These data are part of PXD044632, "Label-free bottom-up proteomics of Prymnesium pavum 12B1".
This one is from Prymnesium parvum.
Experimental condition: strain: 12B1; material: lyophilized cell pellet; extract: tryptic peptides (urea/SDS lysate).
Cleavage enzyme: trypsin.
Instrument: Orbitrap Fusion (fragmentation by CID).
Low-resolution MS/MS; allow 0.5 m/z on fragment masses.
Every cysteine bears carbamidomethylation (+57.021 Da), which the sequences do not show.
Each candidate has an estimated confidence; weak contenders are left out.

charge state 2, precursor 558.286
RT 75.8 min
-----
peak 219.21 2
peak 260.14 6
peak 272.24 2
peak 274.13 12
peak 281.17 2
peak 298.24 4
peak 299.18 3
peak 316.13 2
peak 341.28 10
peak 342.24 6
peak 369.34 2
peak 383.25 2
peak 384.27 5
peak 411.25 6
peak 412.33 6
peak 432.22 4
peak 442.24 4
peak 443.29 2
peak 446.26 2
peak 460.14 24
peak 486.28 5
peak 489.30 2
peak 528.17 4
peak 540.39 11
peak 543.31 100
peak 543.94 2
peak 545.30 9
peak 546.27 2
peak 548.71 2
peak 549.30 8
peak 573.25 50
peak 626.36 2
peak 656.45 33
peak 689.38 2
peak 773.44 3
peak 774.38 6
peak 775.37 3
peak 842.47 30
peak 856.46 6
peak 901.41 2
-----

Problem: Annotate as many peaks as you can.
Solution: 543.31 is y_5, 573.25 is b_5, 656.45 is y_6, 842.47 is y_7, 460.14 is b_4, 274.13 is b_3, 545.30 is a_5, 549.30 is prec-H2O++, 856.46 is b_8, 260.14 is y_2, 486.28 is y_8++, 432.22 is a_4, 442.24 is b_4-H2O, 446.26 is y_4

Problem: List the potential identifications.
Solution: SGEWIPGELK
Estimated probability: 99%

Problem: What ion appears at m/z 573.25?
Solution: The ion b_5 gives the peak at m/z 573.25; it corresponds to the first 5 residues (SGEWI), charge 1+.

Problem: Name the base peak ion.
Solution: The ion y_5 accounts for m/z 543.31: the last 5 residues (PGELK), charge 1+.